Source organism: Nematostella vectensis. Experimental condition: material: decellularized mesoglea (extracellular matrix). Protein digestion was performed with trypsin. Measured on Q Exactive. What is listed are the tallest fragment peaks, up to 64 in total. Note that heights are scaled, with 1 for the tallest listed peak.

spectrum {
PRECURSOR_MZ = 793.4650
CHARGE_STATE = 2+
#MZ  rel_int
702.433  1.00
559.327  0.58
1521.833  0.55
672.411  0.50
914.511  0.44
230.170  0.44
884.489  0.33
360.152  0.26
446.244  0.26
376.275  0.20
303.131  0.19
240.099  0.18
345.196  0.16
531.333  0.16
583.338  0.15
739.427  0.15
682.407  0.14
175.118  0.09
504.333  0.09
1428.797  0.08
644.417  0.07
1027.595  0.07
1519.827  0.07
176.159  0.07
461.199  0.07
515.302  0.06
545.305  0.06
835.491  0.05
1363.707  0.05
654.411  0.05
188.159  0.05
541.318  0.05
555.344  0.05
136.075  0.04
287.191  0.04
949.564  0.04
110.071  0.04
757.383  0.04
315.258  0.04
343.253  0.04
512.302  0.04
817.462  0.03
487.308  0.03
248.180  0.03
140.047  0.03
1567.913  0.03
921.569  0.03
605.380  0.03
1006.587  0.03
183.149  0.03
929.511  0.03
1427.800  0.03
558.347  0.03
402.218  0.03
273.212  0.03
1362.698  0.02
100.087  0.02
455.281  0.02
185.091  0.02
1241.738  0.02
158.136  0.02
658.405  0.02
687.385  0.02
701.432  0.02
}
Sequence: [TMT6plex]-DTIIPDPTQK[TMT6plex]
Est. probability: 99%
Mods: a TMT 6/10/11-plex tag on the N-terminus and a TMT 6/10/11-plex tag on K10; Formula: C65[13C]8H122N14[15N]2O22; Theoretical neutral mass: 1584.9129 Da; Cleavages seen: 9 of 9; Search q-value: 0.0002; Precursor neutral mass: 1584.915 Da
Ion assignments: y1 376.275, y2 504.333, y3 605.380, y4 702.433, y5 817.462, y6 914.511, y7 1027.595, y9 1241.738, b1 345.196, b2 446.244, b3 559.327, b4 672.411, b6 884.489, y2-NH3 487.308, b3-H2O 541.318, a3 531.333, a4 644.417, tag ion 230.170